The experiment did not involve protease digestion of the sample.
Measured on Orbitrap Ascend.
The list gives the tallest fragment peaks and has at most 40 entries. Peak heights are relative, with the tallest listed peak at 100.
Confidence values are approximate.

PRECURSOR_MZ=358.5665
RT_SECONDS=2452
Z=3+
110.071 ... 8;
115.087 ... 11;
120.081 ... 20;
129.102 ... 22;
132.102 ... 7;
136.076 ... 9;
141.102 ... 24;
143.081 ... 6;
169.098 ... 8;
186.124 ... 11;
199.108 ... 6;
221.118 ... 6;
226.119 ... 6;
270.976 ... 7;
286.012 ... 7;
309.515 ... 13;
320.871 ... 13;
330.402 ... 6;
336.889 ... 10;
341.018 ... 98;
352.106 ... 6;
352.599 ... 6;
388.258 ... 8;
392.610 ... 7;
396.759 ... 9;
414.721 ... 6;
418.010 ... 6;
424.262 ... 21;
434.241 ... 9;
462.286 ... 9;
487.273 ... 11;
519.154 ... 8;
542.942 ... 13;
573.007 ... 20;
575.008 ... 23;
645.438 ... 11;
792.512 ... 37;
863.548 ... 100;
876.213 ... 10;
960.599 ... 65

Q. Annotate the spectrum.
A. {"120.081": "immonium F", "132.102": "y1", "320.871": "y8+++", "396.759": "y6++", "645.438": "y5", "792.512": "y6", "863.548": "y7", "960.599": "y8"}

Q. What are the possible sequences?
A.
#1 LPAFKRKTL (0.99)